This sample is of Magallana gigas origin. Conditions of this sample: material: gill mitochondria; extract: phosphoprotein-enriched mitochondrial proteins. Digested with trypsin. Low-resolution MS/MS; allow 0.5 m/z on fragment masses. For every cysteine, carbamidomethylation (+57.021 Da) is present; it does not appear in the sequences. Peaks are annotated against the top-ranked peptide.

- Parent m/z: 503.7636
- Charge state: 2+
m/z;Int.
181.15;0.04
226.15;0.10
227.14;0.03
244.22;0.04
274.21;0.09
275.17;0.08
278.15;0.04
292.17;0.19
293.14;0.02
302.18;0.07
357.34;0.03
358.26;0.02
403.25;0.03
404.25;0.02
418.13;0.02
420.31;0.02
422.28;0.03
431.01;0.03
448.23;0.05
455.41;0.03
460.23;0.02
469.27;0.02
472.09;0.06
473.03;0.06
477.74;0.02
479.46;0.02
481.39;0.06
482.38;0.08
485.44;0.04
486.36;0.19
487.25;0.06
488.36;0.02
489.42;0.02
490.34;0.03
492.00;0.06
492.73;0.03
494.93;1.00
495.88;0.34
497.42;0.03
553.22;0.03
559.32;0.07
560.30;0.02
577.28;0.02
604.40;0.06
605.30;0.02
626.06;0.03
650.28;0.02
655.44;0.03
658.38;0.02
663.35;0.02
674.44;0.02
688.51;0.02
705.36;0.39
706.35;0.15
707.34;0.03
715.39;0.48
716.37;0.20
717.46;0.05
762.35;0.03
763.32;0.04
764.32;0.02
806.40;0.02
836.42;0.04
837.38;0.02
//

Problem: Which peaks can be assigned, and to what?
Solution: 226.15 y(2)-H2O, 244.22 y(2), 274.21 b(2)-H2O, 292.17 b(2), 357.34 y(3), 448.23 b(4), 494.93 parent-H2O 2+, 559.32 y(5), 560.30 y(5) iso1, 650.28 b(6), 658.38 y(6), 715.39 y(7), 716.37 y(7) iso1, 763.32 b(7), 764.32 b(7) iso1

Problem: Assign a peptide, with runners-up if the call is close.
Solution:
1. YQGVSDIPK	firm, 99%

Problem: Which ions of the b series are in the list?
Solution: b2, b4, b6 and b7.

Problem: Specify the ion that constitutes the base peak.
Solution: m/z 494.93 corresponds to parent-H2O 2+, i.e. the whole peptide after loss of water.